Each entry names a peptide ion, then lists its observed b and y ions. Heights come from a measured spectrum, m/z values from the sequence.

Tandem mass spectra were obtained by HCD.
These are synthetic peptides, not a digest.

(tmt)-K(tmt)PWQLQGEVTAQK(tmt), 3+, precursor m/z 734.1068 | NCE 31
- 252.671 ... 10 "y2++"
- 288.189 ... 20 "y3++"
- 294.218 ... 140 "b1++"
- 338.713 ... 10 "y4++"
- 342.744 ... 20 "b2++"
- 376.276 ... 290 "y1"
- 435.784 ... 120 "b3++"
- 499.813 ... 759 "b4++"
- 504.334 ... 330 "y2"
- 556.355 ... 509 "b5++"
- 575.371 ... 410 "y3"
- 587.428 ... 460 "b1"
- 620.384 ... 649 "b6++"
- 648.895 ... 250 "b7++"
- 676.419 ... 759 "y4"
- 713.416 ... 999 "b8++"
- 762.951 ... 370 "b9++"
- 775.488 ... 330 "y5"
- 807.446 ... 60 "y12++"
- 813.474 ... 190 "b10++"
- 848.993 ... 70 "b11++"
- 870.560 ... 60 "b3"
- 904.530 ... 120 "y6"
- 913.022 ... 60 "b12++"
- 961.552 ... 509 "y7"
- 998.619 ... 110 "b4"
- 1089.610 ... 190 "y8"
- 1111.703 ... 70 "b5"
- 1202.694 ... 130 "y9"
- 1239.761 ... 40 "b6"
- 1296.783 ... 10 "b7"
- 1330.753 ... 30 "y10"
- 1425.825 ... 50 "b8"
- 1516.832 ... 10 "y11"
- 1524.894 ... 30 "b9"
- 1613.885 ... 80 "y12"

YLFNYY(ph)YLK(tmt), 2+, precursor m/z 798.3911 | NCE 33
- 277.155 ... 589 "b2"
- 376.276 ... 999 "y1"
- 424.223 ... 60 "b3"
- 489.360 ... 539 "y2"
- 529.762 ... 130 "y5++"
- 538.266 ... 50 "b4"
- 652.423 ... 739 "y3"
- 701.329 ... 40 "b5"
- 895.453 ... 569 "y4"
- 944.359 ... 40 "b6"
- 1058.516 ... 320 "y5"
- 1172.559 ... 210 "y6"
- 1319.627 ... 70 "y7"

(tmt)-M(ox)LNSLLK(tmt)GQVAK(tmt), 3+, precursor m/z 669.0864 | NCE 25
- 376.276 ... 351 "y1"
- 377.206 ... 230 "b1"
- 447.313 ... 571 "y2"
- 544.863 ... 340 "y6++"
- 546.381 ... 329 "y3"
- 601.405 ... 263 "y7++"
- 637.899 ... 999 "b7++"
- 657.947 ... 198 "y8++"
- 666.410 ... 285 "b8++"
- 674.440 ... 110 "y4"
- 701.463 ... 318 "y9++"
- 730.439 ... 560 "b9++"
- 731.461 ... 812 "y5"
- 758.485 ... 384 "y10++"
- 779.973 ... 692 "b10++"
- 804.449 ... 143 "b5"
- 815.027 ... 680 "y11++"
- 917.533 ... 198 "b6"

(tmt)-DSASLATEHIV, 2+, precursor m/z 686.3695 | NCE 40
- 118.086 ... 20 "y1"
- 231.170 ... 120 "y2"
- 345.197 ... 200 "b1"
- 368.229 ... 140 "y3"
- 432.229 ... 130 "b2"
- 503.266 ... 300 "b3"
- 571.288 ... 180 "b9++"
- 590.298 ... 959 "b4"
- 703.382 ... 929 "b5"
- 774.419 ... 999 "b6"
- 875.467 ... 549 "b7"
- 1004.510 ... 889 "b8"